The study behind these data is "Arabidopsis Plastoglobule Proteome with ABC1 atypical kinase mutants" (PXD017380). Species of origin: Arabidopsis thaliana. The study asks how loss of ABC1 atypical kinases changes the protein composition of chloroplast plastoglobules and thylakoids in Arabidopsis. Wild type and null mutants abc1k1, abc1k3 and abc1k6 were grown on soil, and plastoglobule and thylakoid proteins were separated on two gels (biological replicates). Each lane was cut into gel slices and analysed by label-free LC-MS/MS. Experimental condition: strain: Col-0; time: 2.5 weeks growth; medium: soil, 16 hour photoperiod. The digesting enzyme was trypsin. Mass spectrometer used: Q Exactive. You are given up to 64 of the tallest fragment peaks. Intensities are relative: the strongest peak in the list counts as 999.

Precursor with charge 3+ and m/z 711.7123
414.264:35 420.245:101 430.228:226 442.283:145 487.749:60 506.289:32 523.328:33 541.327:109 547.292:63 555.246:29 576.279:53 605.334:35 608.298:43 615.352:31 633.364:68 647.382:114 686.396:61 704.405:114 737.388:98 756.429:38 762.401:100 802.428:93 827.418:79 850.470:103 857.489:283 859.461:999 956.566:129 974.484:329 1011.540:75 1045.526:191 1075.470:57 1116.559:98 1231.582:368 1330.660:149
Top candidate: AVSAIVYVVDAADPDNLSVSK (secure)
Monoisotopic mass: 2132.1001 Da | Error: +7.0 ppm | Matched intensity: 67% | Bond coverage: 11 of 20 | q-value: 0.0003 | Observed mass: 2132.115 Da | Order not fixed by the main ion series: A1-V6, N16-L17, S18-K21
Ion assignments: 420.245 y4 | 430.228 y8^2+ | 487.749 y9^2+ | 523.328 b6-H2O | 541.327 b6 | 647.382 y6 | 686.396 b7-H2O | 704.405 b7 | 762.401 y7 | 859.461 y8 | 974.484 y9 | 1045.526 y10 | 1116.559 y11 | 1231.582 y12 | 1330.660 y13